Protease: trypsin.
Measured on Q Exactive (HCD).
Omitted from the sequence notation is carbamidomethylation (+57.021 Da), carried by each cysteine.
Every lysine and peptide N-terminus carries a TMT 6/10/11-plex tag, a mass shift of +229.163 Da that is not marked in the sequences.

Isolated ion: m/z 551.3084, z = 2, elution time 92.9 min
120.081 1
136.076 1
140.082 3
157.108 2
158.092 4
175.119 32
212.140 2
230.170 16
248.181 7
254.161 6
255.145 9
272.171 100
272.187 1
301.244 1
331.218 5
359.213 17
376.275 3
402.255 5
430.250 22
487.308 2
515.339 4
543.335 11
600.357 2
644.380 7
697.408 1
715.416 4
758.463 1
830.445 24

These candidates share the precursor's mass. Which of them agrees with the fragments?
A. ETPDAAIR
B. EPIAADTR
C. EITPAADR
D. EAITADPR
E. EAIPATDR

Candidate D. Count of matched b and y ions: 2 for A, 2 for B, 2 for C, 8 for D and 4 for E.

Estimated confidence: almost certain
Peak identities:
- y2, 272.171
- y1, 175.119
- b6, 830.445
- b2, 430.250
- b1, 359.213
- tag ion, 230.170
- b3, 543.335
- y2-NH3, 255.145
- b4, 644.380
- y2-H2O, 254.161
- a1, 331.218
- a2, 402.255
- y1-NH3, 158.092
- b5, 715.416
- a3, 515.339
- y1-H2O, 157.108
- b5-H2O, 697.408